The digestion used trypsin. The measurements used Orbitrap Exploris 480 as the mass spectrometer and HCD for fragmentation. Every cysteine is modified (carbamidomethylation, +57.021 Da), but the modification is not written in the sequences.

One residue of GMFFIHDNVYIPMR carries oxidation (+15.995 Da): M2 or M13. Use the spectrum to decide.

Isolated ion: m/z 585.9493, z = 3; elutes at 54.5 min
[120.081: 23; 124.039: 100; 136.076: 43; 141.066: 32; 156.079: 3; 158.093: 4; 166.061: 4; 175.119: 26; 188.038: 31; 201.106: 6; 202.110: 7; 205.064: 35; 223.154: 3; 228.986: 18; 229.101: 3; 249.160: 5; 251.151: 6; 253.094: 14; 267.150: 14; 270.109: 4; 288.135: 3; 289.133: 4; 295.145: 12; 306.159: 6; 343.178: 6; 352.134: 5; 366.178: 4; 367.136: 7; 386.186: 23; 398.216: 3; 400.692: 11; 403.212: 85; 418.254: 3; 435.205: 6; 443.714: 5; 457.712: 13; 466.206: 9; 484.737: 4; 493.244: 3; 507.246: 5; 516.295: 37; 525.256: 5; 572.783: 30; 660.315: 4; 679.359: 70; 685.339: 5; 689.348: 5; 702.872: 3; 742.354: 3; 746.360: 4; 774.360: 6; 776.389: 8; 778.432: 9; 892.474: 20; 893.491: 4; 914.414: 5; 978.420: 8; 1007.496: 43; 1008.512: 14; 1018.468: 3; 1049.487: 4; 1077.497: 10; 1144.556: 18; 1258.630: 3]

The residue carrying it is M2: GM[+15.9949]FFIHDNVYIPMR. Compatible with y3 at 403.212, y5 at 679.359 and y8 at 1007.496: M2. Not compatible: M13.

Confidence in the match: confident
Peak labels: 175.119 y1; 306.159 y2; 403.212 y3; 202.110 y3++; 516.295 y4; 679.359 y5; 778.432 y6; 892.474 y7; 1007.496 y8; 1144.556 y9; 572.783 y9++; 776.389 y12++; 205.064 b2; 352.134 b3; 978.420 b8; 158.093 y1-NH3; 289.133 y2-NH3; 386.186 y3-NH3; 141.066 b2-CH4SO; 288.135 b3-CH4SO; 435.205 b4-CH4SO; 914.414 b8-CH4SO; 201.106 int(PM-CO); 223.154 int(IH-CO); 229.101 int(PM); 251.151 int(IH); 253.094 int(HD); 267.150 int(FF-CO); 295.145 int(FF); 366.178 int(IHD); 367.136 int(HDN); 398.216 int(FIH); 466.206 int(HDNV); 120.081 F immonium; 136.076 Y immonium